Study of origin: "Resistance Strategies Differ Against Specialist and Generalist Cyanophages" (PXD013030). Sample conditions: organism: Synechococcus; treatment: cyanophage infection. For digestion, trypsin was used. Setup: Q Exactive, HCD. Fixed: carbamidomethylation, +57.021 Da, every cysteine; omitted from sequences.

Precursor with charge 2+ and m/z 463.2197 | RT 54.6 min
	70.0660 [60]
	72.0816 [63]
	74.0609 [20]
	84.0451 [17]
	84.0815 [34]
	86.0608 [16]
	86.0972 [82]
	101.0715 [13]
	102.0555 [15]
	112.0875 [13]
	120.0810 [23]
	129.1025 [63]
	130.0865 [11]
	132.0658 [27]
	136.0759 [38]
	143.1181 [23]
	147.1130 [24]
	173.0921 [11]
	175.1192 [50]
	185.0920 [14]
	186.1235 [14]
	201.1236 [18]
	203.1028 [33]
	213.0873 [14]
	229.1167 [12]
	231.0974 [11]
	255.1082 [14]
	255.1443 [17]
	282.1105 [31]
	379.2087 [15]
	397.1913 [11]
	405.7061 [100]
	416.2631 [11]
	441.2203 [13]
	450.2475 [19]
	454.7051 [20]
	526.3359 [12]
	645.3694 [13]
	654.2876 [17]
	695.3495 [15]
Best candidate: ETGSTAGFR
Estimated confidence: high
PTMs: none | Formula: C38H60N12O15 | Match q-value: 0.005 | Order not fixed by the main ion series: E1-T2, G3-T5, G7-F8
Explained peaks:
y1	175.1192
y3	379.2087
y4	450.2475
y7	695.3495
b2	231.0974
b2-H2O	213.0873
a1	102.0555
a2	203.1028
precursor-NH3 2+	454.7051
imm T	74.0609
imm E-H2O	84.0451
imm R-NH3	112.0875
imm F	120.0810